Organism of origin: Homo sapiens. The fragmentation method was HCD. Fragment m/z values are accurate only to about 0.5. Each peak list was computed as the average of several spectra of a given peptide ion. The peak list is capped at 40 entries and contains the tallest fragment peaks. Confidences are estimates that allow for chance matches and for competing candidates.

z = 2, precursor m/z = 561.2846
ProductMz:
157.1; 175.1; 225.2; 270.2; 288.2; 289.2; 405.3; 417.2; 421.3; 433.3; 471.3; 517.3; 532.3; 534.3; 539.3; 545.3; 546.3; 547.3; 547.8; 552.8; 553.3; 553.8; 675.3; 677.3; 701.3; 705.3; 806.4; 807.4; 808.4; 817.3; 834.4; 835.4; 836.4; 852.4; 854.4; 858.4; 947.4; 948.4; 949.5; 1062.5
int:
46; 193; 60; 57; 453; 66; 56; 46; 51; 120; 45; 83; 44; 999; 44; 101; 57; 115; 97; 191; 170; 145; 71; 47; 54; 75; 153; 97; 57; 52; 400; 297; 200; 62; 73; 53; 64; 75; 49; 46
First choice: SSIEEC[+57.0215]KIR (near certain, 99%)
Theoretical neutral mass: 1120.5547 Da | Explained intensity: 30% | Bonds covered: 2 of 8 | Source protein: Macrophage scavenger receptor types I and II (MSR1, P21757) | Organism: Homo sapiens
Peak assignments:
y5+ 705.3
b4+ 417.2
b5+ 546.3
a7+ 806.4
y1+ or b2+ 175.1
y2+ or b3+ 288.2
y6+ or b7+ 834.4
parent-NH3++ 553.3